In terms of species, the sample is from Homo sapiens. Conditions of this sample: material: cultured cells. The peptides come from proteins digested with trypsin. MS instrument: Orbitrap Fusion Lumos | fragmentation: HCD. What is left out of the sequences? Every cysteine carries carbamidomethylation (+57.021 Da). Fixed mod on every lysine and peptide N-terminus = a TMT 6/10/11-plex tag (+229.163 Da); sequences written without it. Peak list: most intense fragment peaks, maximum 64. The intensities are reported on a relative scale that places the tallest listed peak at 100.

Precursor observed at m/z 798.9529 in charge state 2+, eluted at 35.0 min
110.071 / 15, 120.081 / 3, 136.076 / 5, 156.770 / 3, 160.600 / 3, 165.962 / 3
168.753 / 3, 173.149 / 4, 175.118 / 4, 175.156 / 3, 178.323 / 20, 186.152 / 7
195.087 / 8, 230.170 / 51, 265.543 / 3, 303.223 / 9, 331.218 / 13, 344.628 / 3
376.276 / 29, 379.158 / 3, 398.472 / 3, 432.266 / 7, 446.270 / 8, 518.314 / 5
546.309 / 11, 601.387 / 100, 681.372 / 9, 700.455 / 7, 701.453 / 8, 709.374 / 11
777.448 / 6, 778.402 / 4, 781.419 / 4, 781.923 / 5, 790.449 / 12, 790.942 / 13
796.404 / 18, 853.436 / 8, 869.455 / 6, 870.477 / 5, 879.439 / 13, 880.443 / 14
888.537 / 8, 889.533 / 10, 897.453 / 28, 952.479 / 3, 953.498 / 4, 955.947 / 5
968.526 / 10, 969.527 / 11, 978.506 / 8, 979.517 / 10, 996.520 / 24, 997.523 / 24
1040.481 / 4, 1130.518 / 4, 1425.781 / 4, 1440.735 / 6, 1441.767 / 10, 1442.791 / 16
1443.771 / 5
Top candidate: TTNYSTVPQK
Confidence: almost certain, 99%
Modifications: only the fixed ones
Molecular formula: C65[13C]8H119N15[15N]2O22
Backbone bonds with an ion: 8 of 9
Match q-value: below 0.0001
From protein: Zinc finger CCCH domain-containing protein 14 (ZC3H14, Q6PJT7)
Taxon: Homo sapiens
Measured neutral mass: 1595.891 Da
Fragment ions: imm(Y) 136.076, tag ion 230.170, a1 303.223, b1 331.218, y1 376.276, b2 432.266, a3 518.314, b3 546.309, y3 601.387, a4 681.372, y4 700.455, b4 709.374, b5 796.404, a6 869.455, b6-H2O 879.439, b6-H2O M+1 880.443, y6 888.537, b6 897.453, a7 968.526, a7 M+1 969.527, b7-H2O 978.506, b7 996.520, b7 M+1 997.523